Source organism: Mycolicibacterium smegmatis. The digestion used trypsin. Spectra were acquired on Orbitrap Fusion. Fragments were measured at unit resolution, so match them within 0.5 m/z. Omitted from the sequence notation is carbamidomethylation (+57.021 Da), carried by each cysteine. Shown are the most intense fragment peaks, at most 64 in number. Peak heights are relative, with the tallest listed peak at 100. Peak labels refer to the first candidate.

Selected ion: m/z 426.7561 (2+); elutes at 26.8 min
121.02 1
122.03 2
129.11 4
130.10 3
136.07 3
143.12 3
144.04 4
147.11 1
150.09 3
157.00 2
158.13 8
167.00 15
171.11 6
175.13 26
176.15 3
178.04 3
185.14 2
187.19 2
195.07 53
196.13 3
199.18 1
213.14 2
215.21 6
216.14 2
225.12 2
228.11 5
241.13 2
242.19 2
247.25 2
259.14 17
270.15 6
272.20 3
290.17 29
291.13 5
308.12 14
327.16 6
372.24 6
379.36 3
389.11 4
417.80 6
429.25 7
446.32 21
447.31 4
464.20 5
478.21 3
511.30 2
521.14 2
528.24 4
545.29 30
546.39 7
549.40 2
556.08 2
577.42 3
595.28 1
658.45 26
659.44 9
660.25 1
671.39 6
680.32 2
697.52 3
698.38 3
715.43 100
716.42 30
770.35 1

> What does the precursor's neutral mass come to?
Take the m/z, subtract 1.00728, multiply what remains by 2, and you get 851.498 Da.

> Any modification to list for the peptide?
No, there is none to report.

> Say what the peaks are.
mz,ion
175.13,y1 +R
446.32,y4 +GLT
545.29,y5 +V
658.45,y6 +L
715.43,y7 +G
195.07,b2 +HG
308.12,b3 +L
464.20,b5 +VG
577.42,b6 +L
158.13,y1-17
259.14,y2-17
372.24,y3-17
429.25,y4-17
697.52,y7-18
698.38,y7-17
290.17,b3-18
167.00,a2
447.31,y4 13C
546.39,y5 13C
659.44,y6 13C
716.42,y7 13C

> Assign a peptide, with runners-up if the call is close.
HGLVGLTR
Match confidence: very high